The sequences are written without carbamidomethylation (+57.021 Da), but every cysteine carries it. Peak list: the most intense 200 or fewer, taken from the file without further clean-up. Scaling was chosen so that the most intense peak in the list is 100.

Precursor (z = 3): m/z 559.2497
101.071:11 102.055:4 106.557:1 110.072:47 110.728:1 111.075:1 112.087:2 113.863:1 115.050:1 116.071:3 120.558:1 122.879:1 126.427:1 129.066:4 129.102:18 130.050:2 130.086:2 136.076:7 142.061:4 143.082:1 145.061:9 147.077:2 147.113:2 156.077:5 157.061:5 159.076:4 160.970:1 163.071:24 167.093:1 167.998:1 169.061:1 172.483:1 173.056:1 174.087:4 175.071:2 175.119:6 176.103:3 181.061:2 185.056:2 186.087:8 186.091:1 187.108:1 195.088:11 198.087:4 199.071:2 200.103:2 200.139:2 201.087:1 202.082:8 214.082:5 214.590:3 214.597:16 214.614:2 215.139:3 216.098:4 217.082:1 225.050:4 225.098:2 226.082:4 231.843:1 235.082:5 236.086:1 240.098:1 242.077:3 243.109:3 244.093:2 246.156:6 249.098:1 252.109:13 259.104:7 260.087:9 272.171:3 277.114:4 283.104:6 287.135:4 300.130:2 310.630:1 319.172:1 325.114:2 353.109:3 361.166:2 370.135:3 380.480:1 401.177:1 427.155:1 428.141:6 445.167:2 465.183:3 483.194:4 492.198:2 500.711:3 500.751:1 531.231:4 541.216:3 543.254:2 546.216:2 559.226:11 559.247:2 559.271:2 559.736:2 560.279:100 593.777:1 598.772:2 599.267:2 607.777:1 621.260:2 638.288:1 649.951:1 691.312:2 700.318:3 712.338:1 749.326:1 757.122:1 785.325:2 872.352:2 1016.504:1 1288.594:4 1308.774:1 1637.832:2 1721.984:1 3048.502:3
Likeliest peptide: NHKEEM[Oxidation]SQLTGQNSG, probability 99%
Modifications: oxidation on M6; Molecular formula: C65H106N22O28S; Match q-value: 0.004; Protein: Keratin, type I cytoskeletal 9 (KRT9, P35527); Protein positions: 291-305; Cleavage: one end was not made by the enzyme
Annotated peaks:
| m/z | ion |
|---|---|
| 110.072 | immonium H |
| 163.071 | y2 |
| 252.109 | b2 |
| 101.071 | immonium Q |
| 145.061 | y2-H2O |
| 260.087 | y3-NH3 |
| 259.104 | y3-H2O |
| 235.082 | b2-NH3 |
| 287.135 | internal TGQ |
| 277.114 | y3 |
| 102.055 | immonium E |
| 700.318 | b12(2+) |
| 500.711 | b8(2+) |
| 300.130 | internal GQN |
| 445.167 | y5-NH3 |
| 785.325 | b6 |
| 621.260 | b5-NH3 |
| 546.216 | y6-NH3 |
| 599.267 | b10-NH3(2+) |
| 598.772 | b10-H2O(2+) |
| 691.312 | b12-H2O(2+) |
| 559.247 | prec(3+) |
| 492.198 | b8-NH3(2+) |
| 872.352 | b7 |
| 638.288 | b5 |
| 607.777 | b10(2+) |
| 111.075 | immonium H M+1 |
| 401.177 | internal TGQN |
| 236.086 | b2-NH3 M+1 |

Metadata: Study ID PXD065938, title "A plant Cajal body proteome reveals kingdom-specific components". The material is from Nicotiana benthamiana. Sample details: material: leaf; extract: streptavidin-enriched biotinylated proteins; treatment: biotin labelling; method: Q Exactive HF, top7; pooled peak list. The sample was digested using trypsin. Peaks come from MaxQuant's processed lists, in which most multiply charged fragments are given as 1+.